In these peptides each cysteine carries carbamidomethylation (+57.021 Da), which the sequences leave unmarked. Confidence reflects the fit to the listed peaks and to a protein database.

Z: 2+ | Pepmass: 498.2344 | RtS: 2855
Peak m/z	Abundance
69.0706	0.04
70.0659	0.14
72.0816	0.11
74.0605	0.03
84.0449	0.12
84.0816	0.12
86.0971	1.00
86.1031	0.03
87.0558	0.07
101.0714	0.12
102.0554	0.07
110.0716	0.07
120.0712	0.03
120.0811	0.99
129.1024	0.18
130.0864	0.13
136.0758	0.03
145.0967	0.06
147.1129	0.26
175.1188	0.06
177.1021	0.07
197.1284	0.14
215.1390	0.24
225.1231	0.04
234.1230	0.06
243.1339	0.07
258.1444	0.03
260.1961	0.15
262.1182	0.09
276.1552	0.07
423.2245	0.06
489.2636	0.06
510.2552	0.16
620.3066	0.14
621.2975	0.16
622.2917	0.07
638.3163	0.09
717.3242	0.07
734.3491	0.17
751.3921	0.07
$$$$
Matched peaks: [(147.1129, "y1 +K"), (260.1961, "y2 +I"), (489.2636, "y4 +ND"), (620.3066, "y5 +M"), (734.3491, "y6 +N"), (262.1182, "b3 +GGF"), (129.1024, "y1-H2O"), (130.0864, "y1-NH3"), (717.3242, "y6-NH3"), (87.0558, "a2"), (234.1230, "a3"), (84.0816, "Imm-K-NH3"), (86.0971, "Imm-L/I"), (120.0811, "Imm-F")]
Candidate: GGFNMNDIK - firm, 99%
Formula: C42H66N12O14S; Calculated monoisotopic mass: 994.4542 Da; Error: +0.0 ppm; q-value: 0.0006; Protein's organism: Drosophila melanogaster; Residues the ladder does not order: G1-F3, N6-D7

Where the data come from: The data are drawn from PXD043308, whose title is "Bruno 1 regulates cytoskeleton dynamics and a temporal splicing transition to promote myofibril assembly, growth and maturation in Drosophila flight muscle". Taxonomy: Drosophila melanogaster. Conditions of this sample: material: flight muscle. The digesting enzyme was trypsin. Tandem mass spectra were obtained on Q Exactive HF by means of HCD fragmentation.